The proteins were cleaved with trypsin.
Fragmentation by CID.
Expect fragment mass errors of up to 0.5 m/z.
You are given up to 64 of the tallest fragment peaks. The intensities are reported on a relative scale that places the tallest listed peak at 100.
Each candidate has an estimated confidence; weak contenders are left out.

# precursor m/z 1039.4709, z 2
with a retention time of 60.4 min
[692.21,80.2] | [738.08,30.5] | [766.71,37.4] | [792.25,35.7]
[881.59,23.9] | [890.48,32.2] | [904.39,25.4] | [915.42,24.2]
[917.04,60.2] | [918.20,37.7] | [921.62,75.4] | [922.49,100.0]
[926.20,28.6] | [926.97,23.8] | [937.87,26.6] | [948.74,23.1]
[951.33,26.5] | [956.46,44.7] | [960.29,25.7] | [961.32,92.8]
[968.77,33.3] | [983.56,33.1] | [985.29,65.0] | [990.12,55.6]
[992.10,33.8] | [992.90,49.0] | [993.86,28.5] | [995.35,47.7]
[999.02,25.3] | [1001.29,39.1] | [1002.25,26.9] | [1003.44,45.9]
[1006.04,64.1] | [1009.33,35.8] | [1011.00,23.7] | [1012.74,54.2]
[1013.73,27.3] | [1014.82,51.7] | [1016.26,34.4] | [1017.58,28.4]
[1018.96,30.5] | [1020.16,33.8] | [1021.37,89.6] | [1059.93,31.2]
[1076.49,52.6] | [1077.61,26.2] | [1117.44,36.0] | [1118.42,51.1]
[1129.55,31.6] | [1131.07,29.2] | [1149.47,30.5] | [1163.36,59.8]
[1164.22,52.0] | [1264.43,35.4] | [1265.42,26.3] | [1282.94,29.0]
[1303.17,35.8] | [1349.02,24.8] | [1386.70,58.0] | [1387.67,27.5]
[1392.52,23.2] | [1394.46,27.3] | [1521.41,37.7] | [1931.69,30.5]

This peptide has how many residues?
Number of residues: 19.

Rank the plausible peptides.
LLMQAEQTSDGPDPCDMVK, high, 90%

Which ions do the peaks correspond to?
961.32 -> y9; 692.21 -> y6; 1163.36 -> y11; 1076.49 -> y10; 1164.22 -> y11 13C; 1521.41 -> y14; 1117.44 -> b10; 1264.43 -> y12; 1931.69 -> b18; 926.20 -> y17^2; 1265.42 -> y12 13C; 1077.61 -> y10 13C; 904.39 -> y8; 915.42 -> b8; 1392.52 -> y13

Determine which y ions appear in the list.
y6, y8, y9, y10, y11, y12, y13, y14 and y17.

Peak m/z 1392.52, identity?
m/z 1392.52 is labelled y13, which refers to the last 13 residues (QTSDGPDPCDMVK), charge 1+.

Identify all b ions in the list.
b8, b10 and b18.